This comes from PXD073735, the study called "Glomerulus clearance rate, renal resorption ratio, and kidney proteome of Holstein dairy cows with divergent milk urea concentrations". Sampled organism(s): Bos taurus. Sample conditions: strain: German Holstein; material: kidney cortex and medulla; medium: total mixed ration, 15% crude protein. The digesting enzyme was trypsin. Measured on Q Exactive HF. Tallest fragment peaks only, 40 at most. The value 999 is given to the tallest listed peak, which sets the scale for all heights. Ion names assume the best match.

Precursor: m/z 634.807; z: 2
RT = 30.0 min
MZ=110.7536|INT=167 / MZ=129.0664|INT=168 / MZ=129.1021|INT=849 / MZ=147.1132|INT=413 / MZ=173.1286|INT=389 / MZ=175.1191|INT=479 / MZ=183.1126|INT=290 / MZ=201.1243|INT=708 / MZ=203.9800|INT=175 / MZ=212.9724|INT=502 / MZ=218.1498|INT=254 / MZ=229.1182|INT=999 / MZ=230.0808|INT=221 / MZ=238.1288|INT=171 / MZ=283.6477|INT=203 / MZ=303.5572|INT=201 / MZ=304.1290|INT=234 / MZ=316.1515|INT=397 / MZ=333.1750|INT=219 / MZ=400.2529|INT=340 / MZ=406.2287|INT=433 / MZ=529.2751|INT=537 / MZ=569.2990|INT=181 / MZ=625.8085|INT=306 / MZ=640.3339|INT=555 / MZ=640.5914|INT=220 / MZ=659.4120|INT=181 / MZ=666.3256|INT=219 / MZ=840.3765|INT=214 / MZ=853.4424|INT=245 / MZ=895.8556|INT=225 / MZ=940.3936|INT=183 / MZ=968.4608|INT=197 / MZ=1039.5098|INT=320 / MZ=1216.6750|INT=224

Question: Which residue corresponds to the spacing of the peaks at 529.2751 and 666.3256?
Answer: A difference of 137.0505 is observed; it matches histidine (H), residue mass 137.0589.

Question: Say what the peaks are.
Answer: a2 173.13, y1 175.12, b2-H2O 183.11, b2 201.12, b3 316.15, y4 529.28, p-H2O++ 625.81, y5 666.33, y6 840.38

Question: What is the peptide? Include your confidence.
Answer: SLDIC[+71.0371]HPQER
Confidence: near certain
Alternatives: -

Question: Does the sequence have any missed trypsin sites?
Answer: Count: 0.

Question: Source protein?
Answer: Acyl-coenzyme A thioesterase 9, mitochondrial (ACOT9, Q3SWX2), residues 293 to 302.

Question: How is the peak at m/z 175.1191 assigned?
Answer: Assignment for m/z 175.1191: y1, i.e. the last residue (R), charge 1+.

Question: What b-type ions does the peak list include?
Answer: b2 and b3.